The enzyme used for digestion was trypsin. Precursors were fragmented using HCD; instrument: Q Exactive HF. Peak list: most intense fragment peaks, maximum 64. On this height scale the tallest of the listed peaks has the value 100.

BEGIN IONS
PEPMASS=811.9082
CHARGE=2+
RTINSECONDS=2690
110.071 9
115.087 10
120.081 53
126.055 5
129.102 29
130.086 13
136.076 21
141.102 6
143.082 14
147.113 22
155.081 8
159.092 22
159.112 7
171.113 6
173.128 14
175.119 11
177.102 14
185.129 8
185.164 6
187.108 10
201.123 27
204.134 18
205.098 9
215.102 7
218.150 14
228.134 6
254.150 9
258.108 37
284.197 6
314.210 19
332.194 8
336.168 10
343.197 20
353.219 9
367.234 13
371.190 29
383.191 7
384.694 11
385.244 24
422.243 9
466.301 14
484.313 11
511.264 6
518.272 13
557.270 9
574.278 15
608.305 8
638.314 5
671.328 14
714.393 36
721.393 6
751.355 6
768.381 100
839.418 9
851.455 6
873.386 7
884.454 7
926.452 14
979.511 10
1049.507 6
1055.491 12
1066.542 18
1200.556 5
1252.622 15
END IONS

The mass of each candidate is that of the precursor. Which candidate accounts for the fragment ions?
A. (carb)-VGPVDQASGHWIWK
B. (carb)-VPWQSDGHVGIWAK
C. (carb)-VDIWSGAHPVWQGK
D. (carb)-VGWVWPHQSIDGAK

(carb)-VDIWSGAHPVWQGK, option C. Tally of matched b and y ions: 2 for A, 3 for B, 13 for C and 5 for D.

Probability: 0.90
Fragment matches: 110.071 -> imm H, 115.087 -> a1, 129.102 -> y1-H2O, 130.086 -> y1-NH3, 143.082 -> b1, 147.113 -> y1, 159.092 -> imm W, 187.108 -> y2-NH3, 204.134 -> y2, 258.108 -> b2, 332.194 -> y3, 343.197 -> a3, 371.190 -> b3, 511.264 -> int. PVWQ, 518.272 -> y4, 557.270 -> b4, 714.393 -> y6, 851.455 -> y7, 979.511 -> y9, 1049.507 -> y10-NH3, 1066.542 -> y10, 1252.622 -> y11